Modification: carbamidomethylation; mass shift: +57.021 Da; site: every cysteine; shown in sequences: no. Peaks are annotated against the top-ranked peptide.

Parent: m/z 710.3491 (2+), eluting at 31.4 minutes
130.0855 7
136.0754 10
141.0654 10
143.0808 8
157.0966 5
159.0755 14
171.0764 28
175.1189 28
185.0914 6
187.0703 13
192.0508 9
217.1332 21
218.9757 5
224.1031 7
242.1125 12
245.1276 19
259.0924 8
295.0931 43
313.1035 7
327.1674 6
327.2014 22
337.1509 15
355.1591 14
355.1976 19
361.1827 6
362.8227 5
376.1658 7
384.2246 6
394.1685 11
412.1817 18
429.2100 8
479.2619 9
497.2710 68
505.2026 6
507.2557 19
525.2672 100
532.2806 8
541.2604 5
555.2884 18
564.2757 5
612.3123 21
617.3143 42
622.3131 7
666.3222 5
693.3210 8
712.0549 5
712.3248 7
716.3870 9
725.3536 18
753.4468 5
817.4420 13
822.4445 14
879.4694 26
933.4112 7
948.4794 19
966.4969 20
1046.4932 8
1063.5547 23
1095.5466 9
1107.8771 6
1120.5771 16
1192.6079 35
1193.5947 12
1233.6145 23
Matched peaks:
- y1, 175.1189
- y3, 361.1827
- y5, 555.2884
- y6, 612.3123
- y8, 822.4445
- y9, 879.4694
- y10, 966.4969
- y11, 1063.5547
- y11++, 532.2806
- y12, 1120.5771
- y13, 1233.6145
- y13++, 617.3143
- b2, 187.0703
- y10-H2O, 948.4794
- b8-H2O, 693.3210
- a2, 159.0755
- internal GPS-H2O, 224.1031
- internal GPS, 242.1125
- internal P(+15.99)GPS, 355.1591
- internal PSGL, 355.1976
- internal P(+15.99)GPSG, 412.1817
- internal P(+15.99)GPSGL, 525.2672
Best match: GEP(+15.99)GPSGLPGPPGER
Certainty: probable
Precursor mass error: +3.3 ppm
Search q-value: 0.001
From protein: Collagen alpha-1(I) chain (Col1a1, P11087)
Location: 462-476
Protein's organism: Mus musculus
Precursor neutral mass: 1418.684 Da
Residues the ladder does not order: G1-E2, L8-P9, G13-E14

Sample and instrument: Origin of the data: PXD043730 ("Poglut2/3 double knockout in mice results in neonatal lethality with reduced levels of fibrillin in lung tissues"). The sample derives from Mus musculus. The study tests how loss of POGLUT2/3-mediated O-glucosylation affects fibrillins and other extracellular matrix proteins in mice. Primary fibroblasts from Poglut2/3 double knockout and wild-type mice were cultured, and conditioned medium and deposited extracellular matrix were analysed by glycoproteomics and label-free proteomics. The digesting enzyme was trypsin. Acquisition: HCD on Q Exactive.